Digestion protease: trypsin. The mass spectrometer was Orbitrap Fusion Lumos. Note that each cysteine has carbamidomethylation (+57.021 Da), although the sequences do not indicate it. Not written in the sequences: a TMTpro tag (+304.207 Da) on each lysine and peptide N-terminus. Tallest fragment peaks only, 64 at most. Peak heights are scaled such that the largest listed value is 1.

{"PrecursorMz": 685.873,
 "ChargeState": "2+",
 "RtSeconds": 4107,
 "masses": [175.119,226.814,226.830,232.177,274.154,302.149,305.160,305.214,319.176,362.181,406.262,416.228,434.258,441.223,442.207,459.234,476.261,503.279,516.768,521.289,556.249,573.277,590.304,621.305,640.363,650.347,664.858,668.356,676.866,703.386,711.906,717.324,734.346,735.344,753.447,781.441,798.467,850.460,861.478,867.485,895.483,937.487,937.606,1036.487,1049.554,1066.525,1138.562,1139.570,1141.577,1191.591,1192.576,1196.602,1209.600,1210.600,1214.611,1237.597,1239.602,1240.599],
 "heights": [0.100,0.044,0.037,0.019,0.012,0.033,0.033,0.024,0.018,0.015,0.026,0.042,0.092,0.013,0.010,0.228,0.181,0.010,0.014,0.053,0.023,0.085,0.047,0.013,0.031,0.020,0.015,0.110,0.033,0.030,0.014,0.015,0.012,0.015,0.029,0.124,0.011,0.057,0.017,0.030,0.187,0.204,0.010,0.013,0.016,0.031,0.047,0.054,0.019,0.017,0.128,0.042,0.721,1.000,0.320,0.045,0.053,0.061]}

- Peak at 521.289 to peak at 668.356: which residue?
  The separation is 147.067, consistent with phenylalanine (F) at residue mass 147.068.

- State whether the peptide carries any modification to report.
  The answer is no.

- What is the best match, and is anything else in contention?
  {"ESFLNPGFR": "99%"}

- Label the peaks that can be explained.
  175.119 y1; 302.149 int. PGF; 305.160 y2-NH3; 305.214 tag ion; 362.181 y3-NH3; 406.262 a1; 434.258 b1; 459.234 y4-NH3; 476.261 y4; 503.279 b2-H2O; 521.289 b2; 573.277 y5-NH3; 590.304 y5; 640.363 a3; 650.347 b3-H2O; 668.356 b3; 676.866 precursor-H2O++; 703.386 y6; 753.447 a4; 781.441 b4; 850.460 y7; 867.485 a5; 895.483 b5; 937.487 y8; 1049.554 b7